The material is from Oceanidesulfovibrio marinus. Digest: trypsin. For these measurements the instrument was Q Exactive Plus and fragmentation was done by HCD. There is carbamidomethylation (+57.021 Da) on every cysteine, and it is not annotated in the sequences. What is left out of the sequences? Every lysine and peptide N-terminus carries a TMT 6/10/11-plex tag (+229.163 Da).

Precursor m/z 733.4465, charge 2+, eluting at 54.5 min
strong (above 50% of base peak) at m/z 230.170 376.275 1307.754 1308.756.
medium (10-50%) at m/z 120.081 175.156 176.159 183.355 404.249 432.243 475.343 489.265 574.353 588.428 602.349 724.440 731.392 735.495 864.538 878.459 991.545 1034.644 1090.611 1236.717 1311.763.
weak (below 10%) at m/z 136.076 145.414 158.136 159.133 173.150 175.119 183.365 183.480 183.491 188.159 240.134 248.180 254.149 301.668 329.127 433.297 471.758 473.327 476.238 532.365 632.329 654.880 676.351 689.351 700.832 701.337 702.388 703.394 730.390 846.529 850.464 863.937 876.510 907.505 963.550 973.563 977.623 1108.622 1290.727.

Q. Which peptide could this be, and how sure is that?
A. W[Oxidation]GLEFLVK
Confidence: good

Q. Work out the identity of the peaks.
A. 230.170 [whole tag], 376.275 [y1], 432.243 [b1], 731.392 [b4], 735.495 [y4], 475.343 [y2], 602.349 [b3], 991.545 [b6], 1090.611 [b7], 1034.644 [y7], 878.459 [b5], 588.428 [y3], 864.538 [y5], 489.265 [b2], 404.249 [a1], 574.353 [a3], 724.440 [precursor-H2O++], 120.081 [immonium F], 703.394 [a4], 977.623 [y6], 846.529 [y5-H2O], 850.464 [a5], 963.550 [a6]

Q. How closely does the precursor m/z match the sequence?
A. The deviation from the calculated m/z of 733.4446 is +2.6 ppm.

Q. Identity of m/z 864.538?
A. At m/z 864.538: y5, corresponding to the last 5 residues (EFLVK), charge 1+.

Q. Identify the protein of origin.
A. Outer membrane homotrimeric porin (DQK91_00960, A0A6P1ZL49), residues 389 to 396.

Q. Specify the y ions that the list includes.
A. y1, y2, y3, y4, y5, y6 and y7.